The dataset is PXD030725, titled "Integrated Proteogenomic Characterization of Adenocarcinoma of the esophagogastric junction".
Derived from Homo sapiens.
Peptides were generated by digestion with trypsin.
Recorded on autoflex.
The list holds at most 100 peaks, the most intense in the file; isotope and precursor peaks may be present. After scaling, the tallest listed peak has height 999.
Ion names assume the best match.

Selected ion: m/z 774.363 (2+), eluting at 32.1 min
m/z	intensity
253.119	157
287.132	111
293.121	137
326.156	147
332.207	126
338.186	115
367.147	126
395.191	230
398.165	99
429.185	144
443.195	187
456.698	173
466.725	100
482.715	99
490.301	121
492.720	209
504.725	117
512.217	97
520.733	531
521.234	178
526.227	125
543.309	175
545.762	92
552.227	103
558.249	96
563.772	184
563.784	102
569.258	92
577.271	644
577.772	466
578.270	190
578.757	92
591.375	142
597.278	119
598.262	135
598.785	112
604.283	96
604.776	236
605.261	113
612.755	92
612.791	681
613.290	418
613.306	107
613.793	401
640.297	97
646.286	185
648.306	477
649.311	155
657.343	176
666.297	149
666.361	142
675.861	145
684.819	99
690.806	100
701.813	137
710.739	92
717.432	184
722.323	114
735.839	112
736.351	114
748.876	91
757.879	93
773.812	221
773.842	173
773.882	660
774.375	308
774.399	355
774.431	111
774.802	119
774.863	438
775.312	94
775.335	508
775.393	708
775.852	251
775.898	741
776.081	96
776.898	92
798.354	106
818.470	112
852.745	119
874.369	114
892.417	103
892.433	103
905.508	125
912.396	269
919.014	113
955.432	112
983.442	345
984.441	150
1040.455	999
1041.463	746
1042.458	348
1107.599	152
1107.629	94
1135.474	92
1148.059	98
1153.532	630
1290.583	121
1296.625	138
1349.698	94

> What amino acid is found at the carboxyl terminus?
Tyrosine [Y].

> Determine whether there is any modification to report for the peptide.
Yes, this peptide carries carbamidomethylation on C4.

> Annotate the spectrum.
[(253.119, "y2 +AY"), (395.191, "y4 +AA"), (597.278, "b5"), (798.354, "b8 +SGG"), (912.396, "b9 +N"), (456.698, "b9(2+)"), (983.442, "b10 +A"), (1040.455, "b11 +G"), (520.733, "b11(2+)"), (1153.532, "b12 +I"), (577.271, "b12(2+)"), (612.791, "b13(2+) +A"), (648.306, "b14(2+) +A"), (332.207, "b3-18"), (666.297, "b6-18"), (512.217, "b11-17(2+)"), (604.283, "b13-17(2+)"), (955.432, "a10"), (521.234, "b11(2+) M+1"), (577.772, "b12(2+) M+1"), (578.270, "b12(2+) M+2"), (613.290, "b13(2+) M+1"), (613.793, "b13(2+) M+2"), (984.441, "b10 M+1"), (1041.463, "b11 M+1"), (1042.458, "b11 M+2")]

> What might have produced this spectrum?
HLVC(+57.02)SSGGNAGIAAAY
Match probability: 99%

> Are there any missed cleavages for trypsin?
Zero missed sites.